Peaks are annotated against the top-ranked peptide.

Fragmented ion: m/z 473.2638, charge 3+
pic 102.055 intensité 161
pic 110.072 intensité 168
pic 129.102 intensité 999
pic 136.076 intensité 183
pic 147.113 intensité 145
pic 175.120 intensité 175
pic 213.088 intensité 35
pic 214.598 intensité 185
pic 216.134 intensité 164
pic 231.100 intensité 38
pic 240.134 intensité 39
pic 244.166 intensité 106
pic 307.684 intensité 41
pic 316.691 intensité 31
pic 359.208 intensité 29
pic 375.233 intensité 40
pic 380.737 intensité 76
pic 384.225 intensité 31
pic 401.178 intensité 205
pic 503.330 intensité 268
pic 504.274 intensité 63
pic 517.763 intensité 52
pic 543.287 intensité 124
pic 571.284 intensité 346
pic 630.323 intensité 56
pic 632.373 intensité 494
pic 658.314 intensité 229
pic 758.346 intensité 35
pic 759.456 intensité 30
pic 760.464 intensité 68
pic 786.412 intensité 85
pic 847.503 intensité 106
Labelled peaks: 102.055 is E immonium, 129.102 is y1-H2O+, 147.113 is y1+, 216.134 is SK internal, 307.684 is y5-H2O++, 316.691 is y5++, 380.737 is y6++, 401.178 is b3+, 503.330 is y4+, 543.287 is a5+, 571.284 is b5+, 630.323 is a6+, 632.373 is y5+, 658.314 is b6+, 760.464 is y6+, 786.412 is b7+, 847.503 is y7+
Proposed sequence: REDAVSKEVTRK 0.99
Mass error: +0.8 ppm | Bond coverage: 6 of 11 | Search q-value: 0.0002 | Protein match: Translocon-associated protein subunit gamma (Ssr3, Q9DCF9) | Residues: 92-103 | Species: Mus musculus | Observed mass: 1416.770 Da

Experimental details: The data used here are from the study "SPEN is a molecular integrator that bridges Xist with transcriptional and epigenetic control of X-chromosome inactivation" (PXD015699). The biological material was derived from Mus musculus. Sample details: material: nuclear extract; extract: GFP-trap immunoprecipitate. The digesting enzyme was trypsin. The spectra come from Q Exactive HF-X, and fragmentation was by HCD.